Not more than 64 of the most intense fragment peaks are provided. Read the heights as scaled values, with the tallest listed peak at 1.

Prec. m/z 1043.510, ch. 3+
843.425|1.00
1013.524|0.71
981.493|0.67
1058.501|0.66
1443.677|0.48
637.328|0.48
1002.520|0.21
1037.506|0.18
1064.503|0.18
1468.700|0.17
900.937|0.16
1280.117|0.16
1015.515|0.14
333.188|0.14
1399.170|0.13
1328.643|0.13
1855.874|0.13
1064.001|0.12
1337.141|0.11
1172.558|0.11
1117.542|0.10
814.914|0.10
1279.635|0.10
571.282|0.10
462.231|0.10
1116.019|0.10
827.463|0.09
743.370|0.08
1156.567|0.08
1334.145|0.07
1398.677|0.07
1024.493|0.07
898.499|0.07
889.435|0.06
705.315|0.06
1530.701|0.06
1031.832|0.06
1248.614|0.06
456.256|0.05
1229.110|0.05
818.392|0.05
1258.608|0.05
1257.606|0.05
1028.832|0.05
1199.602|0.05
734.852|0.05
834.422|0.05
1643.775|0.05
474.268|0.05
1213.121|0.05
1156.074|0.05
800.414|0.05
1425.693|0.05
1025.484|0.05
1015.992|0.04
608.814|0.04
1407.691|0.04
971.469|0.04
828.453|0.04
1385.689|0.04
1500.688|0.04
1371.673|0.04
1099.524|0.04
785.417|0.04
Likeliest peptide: GELRDTILDWEDSLPDRDLALAD(cam)EASR 75%
Measured neutral mass: 3127.508 Da
Annotation:
333.188	y(3)
456.256	b(4)
462.231	y(4)
571.282	b(5)
637.328	y(11)++
705.315	y(6)
734.852	y(13)-NH3++
743.370	y(13)++
785.417	b(7)
818.392	y(7)
834.422	y(15)-H2O++
843.425	y(15)++
889.435	y(8)
898.499	b(8)
900.937	y(16)++
981.493	y(25)+++
1002.520	y(9)
1013.524	b(9)
1037.506	prec-H2O+++
1058.501	y(18)++
1064.001	b(18)++
1064.503	b(18)++ M+1
1099.524	y(10)-H2O
1116.019	y(19)++
1117.542	y(10)
1156.074	b(20)++
1156.567	b(20)++ M+1
1172.558	y(20)++
1199.602	b(10)
1229.110	y(21)++
1279.635	y(22)++
1328.643	b(11)
1334.145	b(23)++
1337.141	y(23)++
1398.677	b(24)++
1399.170	b(24)++ M+1
1443.677	b(12)
1468.700	y(13)-NH3
1530.701	b(13)
1643.775	b(14)
1855.874	b(16)

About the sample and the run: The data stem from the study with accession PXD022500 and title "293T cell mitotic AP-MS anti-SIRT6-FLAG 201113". This sample is of Homo sapiens origin. Conditions of this sample: strain: HEK293T; material: cells; treatment: paclitaxel (mitotic arrest); time: mitosis; medium: DMEM with 10% fetal bovine serum; extract: anti-FLAG immunoprecipitation, in-gel digest. Proteins were subjected to digestion with trypsin. Instrument and fragmentation method: Q Exactive HF, HCD.